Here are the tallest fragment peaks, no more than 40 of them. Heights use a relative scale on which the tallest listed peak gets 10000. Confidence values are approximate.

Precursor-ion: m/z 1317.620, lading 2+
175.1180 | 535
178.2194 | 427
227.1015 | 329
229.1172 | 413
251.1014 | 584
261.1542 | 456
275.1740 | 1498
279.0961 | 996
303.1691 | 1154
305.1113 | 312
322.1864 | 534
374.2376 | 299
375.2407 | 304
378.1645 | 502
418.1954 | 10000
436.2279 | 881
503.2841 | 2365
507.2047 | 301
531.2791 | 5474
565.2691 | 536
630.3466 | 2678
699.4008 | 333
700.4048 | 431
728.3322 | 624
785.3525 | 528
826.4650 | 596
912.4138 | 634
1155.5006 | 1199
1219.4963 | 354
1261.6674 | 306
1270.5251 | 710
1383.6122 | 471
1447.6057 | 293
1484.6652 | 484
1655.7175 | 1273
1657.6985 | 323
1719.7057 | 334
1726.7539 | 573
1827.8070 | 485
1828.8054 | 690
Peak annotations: [(175.1180, "y1"), (322.1864, "y2"), (436.2279, "y3"), (565.2691, "y4"), (728.3322, "y5"), (1219.4963, "y9"), (1447.6057, "y11"), (1719.7057, "y14"), (303.1691, "b2"), (418.1954, "b3"), (531.2791, "b4"), (630.3466, "b5"), (912.4138, "y7-CH4SO"), (1155.5006, "y9-CH4SO"), (1270.5251, "y10-CH4SO"), (1383.6122, "y11-CH4SO"), (1484.6652, "y12-CH4SO"), (1655.7175, "y14-CH4SO"), (1726.7539, "y15-CH4SO"), (1827.8070, "y16-CH4SO"), (826.4650, "b7-H2O"), (275.1740, "a2"), (503.2841, "a4"), (229.1172, "int. DI"), (251.1014, "int. YD-CO"), (279.0961, "int. YD"), (1828.8054, "y16-CH4SO+i")]
ID: [Delta:H(2)C(2)]-LYDIVLTAGNTIDNETM[Oxidation]YENFR [90%]
Modifications: an acetaldehyde adduct on the N-terminus and oxidation on M17
Calculated monoisotopic mass: 2633.2319 Da
Matched intensity: 88%
Backbone bonds with an ion: 12 of 21
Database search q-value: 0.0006
Protein match: Peptidyl-dipeptidase Dcp (Fjoh_1608, A5FJI3)
Protein positions: 647-668
Protein's organism: Flavobacterium johnsoniae
Neutral mass: 2633.225 Da
Order not fixed by the main ion series: L1-Y2, L6-A8, G9-T11, I12-D13, N14-M17

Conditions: Taxon: Flavobacterium johnsoniae UW101. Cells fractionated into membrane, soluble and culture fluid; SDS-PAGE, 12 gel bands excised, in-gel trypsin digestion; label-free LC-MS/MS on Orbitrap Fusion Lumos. Conditions of this sample: strain: UW101; material: soluble fraction; extract: SDS-PAGE gel bands, trypsin digest. Protease: trypsin. Acquisition instrument: Orbitrap Fusion Lumos.